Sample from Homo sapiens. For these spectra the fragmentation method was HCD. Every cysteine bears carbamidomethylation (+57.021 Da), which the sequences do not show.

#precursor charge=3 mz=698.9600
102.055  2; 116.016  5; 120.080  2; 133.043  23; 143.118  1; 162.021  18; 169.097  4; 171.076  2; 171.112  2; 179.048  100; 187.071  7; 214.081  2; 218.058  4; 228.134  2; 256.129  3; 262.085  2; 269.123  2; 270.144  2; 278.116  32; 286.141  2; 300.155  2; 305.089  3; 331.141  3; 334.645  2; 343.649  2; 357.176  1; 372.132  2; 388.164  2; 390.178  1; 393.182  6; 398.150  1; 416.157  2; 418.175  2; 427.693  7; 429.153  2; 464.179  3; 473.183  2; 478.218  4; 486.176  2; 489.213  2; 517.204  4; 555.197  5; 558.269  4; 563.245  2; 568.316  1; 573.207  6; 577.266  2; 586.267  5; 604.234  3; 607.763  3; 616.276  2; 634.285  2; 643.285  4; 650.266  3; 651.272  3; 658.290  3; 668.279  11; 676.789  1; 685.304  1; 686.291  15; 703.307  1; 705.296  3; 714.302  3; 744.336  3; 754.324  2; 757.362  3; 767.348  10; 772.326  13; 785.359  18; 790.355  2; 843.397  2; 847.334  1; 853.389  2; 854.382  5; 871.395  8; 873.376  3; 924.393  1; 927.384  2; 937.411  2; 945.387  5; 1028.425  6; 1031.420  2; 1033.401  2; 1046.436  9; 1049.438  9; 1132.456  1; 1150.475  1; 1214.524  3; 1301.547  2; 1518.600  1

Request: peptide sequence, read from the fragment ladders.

Precursor: m/z 698.9600; charge: 3+; neutral mass: 2093.858 Da.

From a start of water plus a proton (19.018), the y ions read from the C-terminal end:
y1 179.048: +160.030 = C(+57.02)
y2 278.116: +99.068 = V
y? 464.179: +186.063 = a gap consistent with W, or A + D, or E + G
y? 577.266: +113.087 = L/I
y? 634.285: +57.019 = G
y? 1049.438: +415.153 = a stretch that the mass alone does not identify
y? 1150.475: +101.037 = T
Subtracting the last y ion from MH+: 944.39 = a stretch that the mass alone does not identify

b series, reading in from the N-terminus, initial value a proton (1.007):
b2 218.058: +217.051 = a gap consistent with C(+57.02) + G
b4 372.132: +154.074 = a gap consistent with G + P
b5 429.153: +57.021 = G
b6 486.176: +57.023 = G
b7 573.207: +87.031 = S
b8 686.291: +113.084 = L/I
b9 785.359: +99.068 = V
b10 945.387: +160.028 = C(+57.02)
b11 1046.436: +101.049 = T
b13 1214.524: +168.088 = a gap consistent with A + P
b14 1301.547: +87.023 = S
b16 1518.600: +217.053 = a gap consistent with C(+57.02) + G

Given the precursor mass, the b ion at 1301.547 and the y ion at 634.285 break bonds that are 160.04 apart: C(+57.02)

These steps get as far as [217.051 Da][154.074 Da]GGSLVCT[168.088 Da]SCGL[186.063 Da]VC, leaving the gaps open. L is written for L/I.

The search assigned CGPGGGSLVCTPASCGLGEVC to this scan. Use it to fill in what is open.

217.051 Da is C(+57.02)G, whose residues add up to 217.052.
154.074 Da is PG, whose residues add up to 154.074.
168.088 Da is PA, whose residues add up to 168.090.
186.063 Da is GE, whose residues add up to 186.064.
Whole peptide: calculated 2093.864 Da, measured 2093.858.

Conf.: 0.99
Peak annotations:
| m/z | ion |
|---|---|
| 102.055 | immonium E |
| 133.043 | a(1) |
| 143.118 | int GL-CO |
| 169.097 | int PA |
| 171.112 | int GL |
| 179.048 | y(1) |
| 187.071 | int GE |
| 218.058 | b(2) |
| 228.134 | int GLG |
| 256.129 | int PAS |
| 262.085 | int CT |
| 269.123 | int GPGG |
| 270.144 | int TPA |
| 278.116 | y(2) |
| 286.141 | int GEV |
| 300.155 | int LGE |
| 305.089 | int SCG |
| 331.141 | int CGL |
| 357.176 | int TPAS |
| 372.132 | b(4) |
| 388.164 | int CGLG |
| 416.157 | int PASC |
| 418.175 | int SCGL |
| 429.153 | b(5) |
| 464.179 | y(4) |
| 473.183 | int PASCG |
| 486.176 | b(6) |
| 555.197 | b(7)-H2O |
| 573.207 | b(7) |
| 577.266 | y(5) |
| 586.267 | int PASCGL |
| 616.276 | y(6)-H2O |
| 634.285 | y(6) |
| 668.279 | b(8)-H2O |
| 686.291 | b(8) |
| 757.362 | a(9) |
| 767.348 | b(9)-H2O |
| 785.359 | b(9) |
| 927.384 | b(10)-H2O |
| 945.387 | b(10) |
| 1028.425 | b(11)-H2O |
| 1031.420 | y(10)-H2O |
| 1046.436 | b(11) |
| 1049.438 | y(10) |
| 1150.475 | y(11) |
| 1214.524 | b(13) |
| 1301.547 | b(14) |
| 1518.600 | b(16) |